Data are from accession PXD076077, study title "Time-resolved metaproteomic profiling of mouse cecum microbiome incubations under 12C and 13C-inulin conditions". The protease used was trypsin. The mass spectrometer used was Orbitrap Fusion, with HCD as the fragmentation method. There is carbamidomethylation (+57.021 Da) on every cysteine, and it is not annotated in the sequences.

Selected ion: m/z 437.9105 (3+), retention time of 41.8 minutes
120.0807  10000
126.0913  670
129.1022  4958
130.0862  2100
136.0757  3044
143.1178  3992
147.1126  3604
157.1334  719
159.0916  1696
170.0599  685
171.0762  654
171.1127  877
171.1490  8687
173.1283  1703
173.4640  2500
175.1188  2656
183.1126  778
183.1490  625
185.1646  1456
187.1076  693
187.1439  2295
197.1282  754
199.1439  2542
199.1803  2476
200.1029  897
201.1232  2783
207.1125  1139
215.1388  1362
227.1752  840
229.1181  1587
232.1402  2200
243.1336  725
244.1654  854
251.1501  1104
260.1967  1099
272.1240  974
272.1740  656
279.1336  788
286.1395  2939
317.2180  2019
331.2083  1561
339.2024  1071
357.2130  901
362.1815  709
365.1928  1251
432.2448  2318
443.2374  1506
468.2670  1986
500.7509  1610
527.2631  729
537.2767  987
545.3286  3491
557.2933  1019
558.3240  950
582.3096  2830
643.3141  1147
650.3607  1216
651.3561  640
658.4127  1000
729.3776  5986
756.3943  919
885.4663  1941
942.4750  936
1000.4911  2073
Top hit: VVIDGVFNHVGR
Probability: 50%
Alternatives: VVLDGVFNHVGR, 50%
Peak labels, taking the likeliest candidate: 120.0807 immonium F; 171.1490 a2; 175.1188 y1; 199.1439 b2; 232.1402 y2; 272.1240 int. DGV; 286.1395 int. IDG; 331.2083 y3; 365.1928 y6^2+; 443.2374 y8^2+; 468.2670 y4; 500.7509 y9^2+; 557.2933 y10^2+; 582.3096 y5; 729.3776 y6; 885.4663 y8; 1000.4911 y9